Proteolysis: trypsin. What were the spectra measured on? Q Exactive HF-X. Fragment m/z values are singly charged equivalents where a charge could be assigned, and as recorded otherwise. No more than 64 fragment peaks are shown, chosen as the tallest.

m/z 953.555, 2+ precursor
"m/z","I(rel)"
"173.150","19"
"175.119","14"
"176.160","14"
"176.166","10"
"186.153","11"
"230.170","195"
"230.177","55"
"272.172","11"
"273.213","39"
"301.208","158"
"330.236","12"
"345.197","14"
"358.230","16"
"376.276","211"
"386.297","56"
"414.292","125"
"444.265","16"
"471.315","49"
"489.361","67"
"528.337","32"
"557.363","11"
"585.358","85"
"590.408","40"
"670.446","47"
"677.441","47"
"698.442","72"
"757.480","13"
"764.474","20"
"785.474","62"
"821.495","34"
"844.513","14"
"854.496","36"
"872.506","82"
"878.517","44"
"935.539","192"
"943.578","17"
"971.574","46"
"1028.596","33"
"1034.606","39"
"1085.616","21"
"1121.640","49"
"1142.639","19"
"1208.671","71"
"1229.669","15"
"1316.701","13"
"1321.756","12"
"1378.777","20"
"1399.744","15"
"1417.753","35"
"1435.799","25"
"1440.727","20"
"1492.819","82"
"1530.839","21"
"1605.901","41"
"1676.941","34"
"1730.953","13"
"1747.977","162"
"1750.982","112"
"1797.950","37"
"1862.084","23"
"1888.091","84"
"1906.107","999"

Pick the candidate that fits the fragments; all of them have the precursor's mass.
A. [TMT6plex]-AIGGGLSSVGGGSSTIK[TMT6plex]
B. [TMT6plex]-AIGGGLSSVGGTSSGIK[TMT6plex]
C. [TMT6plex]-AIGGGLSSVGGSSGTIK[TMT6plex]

Final answer: A, [TMT6plex]-AIGGGLSSVGGGSSTIK[TMT6plex]. A count of matched b and y ions gives 32 for A, 26 for B and 28 for C.

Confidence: 99%
What each peak is: 1906.11 -> precursor | 376.28 -> y1 | 230.17 -> tag ion | 935.54 -> y8 | 301.21 -> b1 | 414.29 -> b2 | 585.36 -> b5 | 872.51 -> b8 | 1492.82 -> y15 | 698.44 -> b6 | 1208.67 -> y11 | 489.36 -> y2 | 785.47 -> b7 | 386.30 -> a2 | 1121.64 -> y10 | 471.32 -> b3 | 677.44 -> y4 | 670.45 -> a6 | 971.57 -> b9 | 878.52 -> y7 | 1605.90 -> y16 | 590.41 -> y3 | 273.21 -> a1 | 1034.61 -> y9 | 854.50 -> b8-H2O | 1417.75 -> b15 | 821.50 -> y6 | 1028.60 -> b10 | 528.34 -> b4 | 1435.80 -> y14 | 1085.62 -> b11 | 1530.84 -> b16 | 764.47 -> y5 | 1378.78 -> y13 | 1142.64 -> b12 | 943.58 -> a9 | 1399.74 -> b15-H2O | 1229.67 -> b13 | 844.51 -> a8 | 757.48 -> a7 | 1316.70 -> b14 | 1321.76 -> y12 | 557.36 -> a5